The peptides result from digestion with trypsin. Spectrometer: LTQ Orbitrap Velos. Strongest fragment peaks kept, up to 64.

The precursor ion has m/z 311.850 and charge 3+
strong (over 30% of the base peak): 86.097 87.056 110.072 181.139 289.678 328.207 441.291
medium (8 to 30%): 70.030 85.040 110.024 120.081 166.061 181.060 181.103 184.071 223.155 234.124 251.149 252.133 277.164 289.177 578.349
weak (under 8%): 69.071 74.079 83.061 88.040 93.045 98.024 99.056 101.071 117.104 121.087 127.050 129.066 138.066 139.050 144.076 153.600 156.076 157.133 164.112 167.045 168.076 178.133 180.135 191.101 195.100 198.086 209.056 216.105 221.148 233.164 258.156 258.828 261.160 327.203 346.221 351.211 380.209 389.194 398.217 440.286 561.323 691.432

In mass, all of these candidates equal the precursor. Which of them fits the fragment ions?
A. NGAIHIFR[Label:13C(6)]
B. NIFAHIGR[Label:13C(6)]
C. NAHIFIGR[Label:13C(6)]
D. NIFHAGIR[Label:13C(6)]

Best fit: A

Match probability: 98%
Annotated peaks: imm(L/I) = 86.097; a1 = 87.056; int(GA-CO) = 101.071; imm(H) = 110.072; imm(F) = 120.081; int(GA) = 129.066; a2 = 144.076; y1-NH3 = 164.112; y1 = 181.139; y3^2 = 221.148; int(IH-CO) = 223.155; int(IF-CO) = 233.164; int(IH) = 251.149; int(IF) = 261.160; y4^2 = 289.678; y2 = 328.207; y5^2 = 346.221; int(HIF) = 398.217; y3 = 441.291; y4-NH3 = 561.323; y4 = 578.349; y5 = 691.432